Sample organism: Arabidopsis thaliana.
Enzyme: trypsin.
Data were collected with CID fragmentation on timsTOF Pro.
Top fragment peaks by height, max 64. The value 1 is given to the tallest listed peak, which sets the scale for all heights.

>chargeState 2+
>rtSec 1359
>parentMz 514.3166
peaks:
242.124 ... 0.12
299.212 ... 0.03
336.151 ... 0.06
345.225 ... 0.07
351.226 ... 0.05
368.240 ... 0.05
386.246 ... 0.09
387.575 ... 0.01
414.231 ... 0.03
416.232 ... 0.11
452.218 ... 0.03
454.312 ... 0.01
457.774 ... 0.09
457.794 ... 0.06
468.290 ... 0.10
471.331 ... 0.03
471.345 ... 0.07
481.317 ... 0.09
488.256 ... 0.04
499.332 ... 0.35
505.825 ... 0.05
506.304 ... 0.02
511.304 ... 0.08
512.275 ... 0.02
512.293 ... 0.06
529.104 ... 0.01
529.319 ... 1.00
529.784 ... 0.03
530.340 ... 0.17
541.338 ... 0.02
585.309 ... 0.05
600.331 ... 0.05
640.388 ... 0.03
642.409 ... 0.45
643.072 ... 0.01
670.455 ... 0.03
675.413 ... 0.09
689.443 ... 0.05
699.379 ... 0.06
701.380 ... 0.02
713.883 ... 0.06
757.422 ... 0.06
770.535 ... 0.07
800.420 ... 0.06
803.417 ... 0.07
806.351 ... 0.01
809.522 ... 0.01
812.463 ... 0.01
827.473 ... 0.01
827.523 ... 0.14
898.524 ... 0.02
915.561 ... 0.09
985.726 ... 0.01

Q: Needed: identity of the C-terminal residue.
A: That is arginine (R).

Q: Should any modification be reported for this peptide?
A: No modifications to list.

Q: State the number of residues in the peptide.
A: Its length is 10 residues.

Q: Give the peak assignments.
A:
int(GKI)	299.212
y3	345.225
b4-H2O	368.240
b4	386.246
b5-H2O	481.317
b5	499.332
y5-H2O	511.304
y5-NH3	512.293
y5	529.319
y6	642.409
y8-H2O	809.522
y8	827.523

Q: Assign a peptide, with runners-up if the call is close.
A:
1. LSGKIPSGIR	99%

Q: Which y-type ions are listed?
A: y3, y5, y6 and y8.